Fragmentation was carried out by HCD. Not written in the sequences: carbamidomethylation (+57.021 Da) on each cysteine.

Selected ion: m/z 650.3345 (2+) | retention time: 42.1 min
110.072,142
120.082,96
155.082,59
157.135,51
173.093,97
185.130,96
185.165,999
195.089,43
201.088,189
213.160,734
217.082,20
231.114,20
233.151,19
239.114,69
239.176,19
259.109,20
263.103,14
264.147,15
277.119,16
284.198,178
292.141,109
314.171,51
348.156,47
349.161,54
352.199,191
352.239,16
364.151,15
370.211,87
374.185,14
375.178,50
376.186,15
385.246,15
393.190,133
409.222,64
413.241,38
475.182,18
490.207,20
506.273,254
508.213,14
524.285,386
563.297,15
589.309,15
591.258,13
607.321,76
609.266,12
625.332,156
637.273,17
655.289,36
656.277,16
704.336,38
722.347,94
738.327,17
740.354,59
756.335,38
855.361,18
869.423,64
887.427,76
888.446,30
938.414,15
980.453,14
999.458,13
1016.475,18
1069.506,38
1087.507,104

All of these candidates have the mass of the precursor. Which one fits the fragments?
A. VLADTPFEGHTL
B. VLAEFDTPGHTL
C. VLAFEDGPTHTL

B, peptide VLAEFDTPGHTL. b and y ions matched to peaks: 6 for A, 11 for B and 8 for C.

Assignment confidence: confident
Peak assignments:
110.07,imm H
120.08,imm F
155.08,PG internal
157.14,LA-28 internal
173.09,AE-28 internal
185.13,LA internal
185.17,a2
195.09,GH internal
201.09,AE internal
213.16,b2
217.08,DT internal
233.15,y2
239.11,HT internal
259.11,EF-18 internal
263.10,FD internal
277.12,EF internal
284.20,b3
292.14,PGH internal
314.17,LAE internal
348.16,AEF internal
352.20,y3-18
364.15,FDT internal
370.21,y3
385.25,a4
393.19,TPGH internal
409.22,y4-18
413.24,b4
506.27,y5-18
524.29,y5
607.32,y6-18
625.33,y6
722.35,y7-18
740.35,y7
869.42,y8-18
887.43,y8
1016.48,y9
1069.51,y10-18
1087.51,y10